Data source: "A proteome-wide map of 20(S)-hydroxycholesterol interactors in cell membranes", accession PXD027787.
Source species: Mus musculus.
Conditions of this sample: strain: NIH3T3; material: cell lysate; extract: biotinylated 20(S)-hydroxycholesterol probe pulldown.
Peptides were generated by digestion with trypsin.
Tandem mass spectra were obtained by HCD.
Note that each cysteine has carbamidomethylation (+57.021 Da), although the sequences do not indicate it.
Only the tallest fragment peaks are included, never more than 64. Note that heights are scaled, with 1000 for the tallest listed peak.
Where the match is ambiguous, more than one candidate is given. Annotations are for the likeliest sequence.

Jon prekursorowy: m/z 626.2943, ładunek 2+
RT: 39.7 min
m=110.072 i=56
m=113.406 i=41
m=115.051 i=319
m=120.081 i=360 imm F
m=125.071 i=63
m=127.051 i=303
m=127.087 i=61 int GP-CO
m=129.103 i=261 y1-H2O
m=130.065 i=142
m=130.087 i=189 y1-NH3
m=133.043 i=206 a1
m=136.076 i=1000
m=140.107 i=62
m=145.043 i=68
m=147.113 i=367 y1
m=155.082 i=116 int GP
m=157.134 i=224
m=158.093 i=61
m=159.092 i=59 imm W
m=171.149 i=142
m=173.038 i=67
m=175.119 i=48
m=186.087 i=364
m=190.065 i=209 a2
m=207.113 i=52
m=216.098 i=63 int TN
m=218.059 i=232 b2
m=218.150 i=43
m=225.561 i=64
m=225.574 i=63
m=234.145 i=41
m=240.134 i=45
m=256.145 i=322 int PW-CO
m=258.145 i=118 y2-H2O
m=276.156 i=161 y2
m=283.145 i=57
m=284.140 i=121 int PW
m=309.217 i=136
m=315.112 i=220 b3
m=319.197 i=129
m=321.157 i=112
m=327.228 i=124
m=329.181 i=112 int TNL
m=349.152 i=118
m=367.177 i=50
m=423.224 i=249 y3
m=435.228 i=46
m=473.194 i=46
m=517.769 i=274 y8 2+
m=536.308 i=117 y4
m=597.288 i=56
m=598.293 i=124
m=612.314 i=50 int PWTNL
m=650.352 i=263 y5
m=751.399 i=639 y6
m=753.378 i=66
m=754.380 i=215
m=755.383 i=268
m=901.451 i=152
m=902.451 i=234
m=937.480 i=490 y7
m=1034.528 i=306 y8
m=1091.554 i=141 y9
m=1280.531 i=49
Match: CGPWTNLFEK 99%
Chemical formula: C57H82N14O16S | Calculated monoisotopic mass: 1250.5754 Da | Share of listed intensity explained: 52% | Bond coverage: 9 of 9 | Source protein: Lipid droplet-associated hydrolase (Ldah, Q8BVA5) | Position in protein: 28-37 | Organism: Mus musculus | Neutral mass: 1250.574 Da